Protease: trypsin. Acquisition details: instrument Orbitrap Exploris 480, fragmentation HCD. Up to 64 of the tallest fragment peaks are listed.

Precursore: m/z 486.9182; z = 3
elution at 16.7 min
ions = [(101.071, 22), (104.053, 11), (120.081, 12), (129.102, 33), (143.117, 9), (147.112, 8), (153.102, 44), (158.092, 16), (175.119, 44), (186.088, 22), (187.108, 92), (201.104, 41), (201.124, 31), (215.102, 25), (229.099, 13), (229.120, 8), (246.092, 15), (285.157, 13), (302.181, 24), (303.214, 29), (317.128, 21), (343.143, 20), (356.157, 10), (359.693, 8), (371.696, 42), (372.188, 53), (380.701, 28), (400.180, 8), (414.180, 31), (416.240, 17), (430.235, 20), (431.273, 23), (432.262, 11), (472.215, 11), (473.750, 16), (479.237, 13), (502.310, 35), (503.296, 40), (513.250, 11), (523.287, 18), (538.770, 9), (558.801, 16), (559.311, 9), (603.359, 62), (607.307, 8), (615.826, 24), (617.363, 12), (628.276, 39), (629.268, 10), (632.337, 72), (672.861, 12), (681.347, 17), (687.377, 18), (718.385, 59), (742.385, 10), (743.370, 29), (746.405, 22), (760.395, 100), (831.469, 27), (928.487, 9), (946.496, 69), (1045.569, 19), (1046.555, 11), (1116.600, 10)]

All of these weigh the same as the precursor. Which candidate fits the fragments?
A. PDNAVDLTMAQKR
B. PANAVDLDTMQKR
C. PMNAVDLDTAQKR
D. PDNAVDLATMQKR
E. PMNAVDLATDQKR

Option C. Totals of matched b and y ions: 5 for A, 4 for B, 23 for C, 4 for D and 20 for E.

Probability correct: 99%
Marked peaks:
y1+ 175.119
y2+ 303.214
y3+ 431.273
y4+ 502.310
y5+ 603.359
y5++ 302.181
y6+ 718.385
y6++ 359.693
y7+ 831.469
y7++ 416.240
y8+ 946.496
y8++ 473.750
y9+ 1045.569
y9++ 523.287
y10+ 1116.600
y10++ 558.801
y11++ 615.826
y12++ 681.347
b2+ 229.099
b3+ 343.143
b4+ 414.180
b5+ 513.250
b6+ 628.276
y1-NH3+ 158.092
y8-H2O+ 928.487
y11-NH3++ 607.307
a2+ 201.104
int NA 186.088
int VD-CO 187.108
int DL-CO 201.124
int VD 215.102
int DL 229.120
int MN 246.092
int NAV 285.157
int MNA 317.128
int NAVD 400.180
imm Q 101.071
imm M 104.053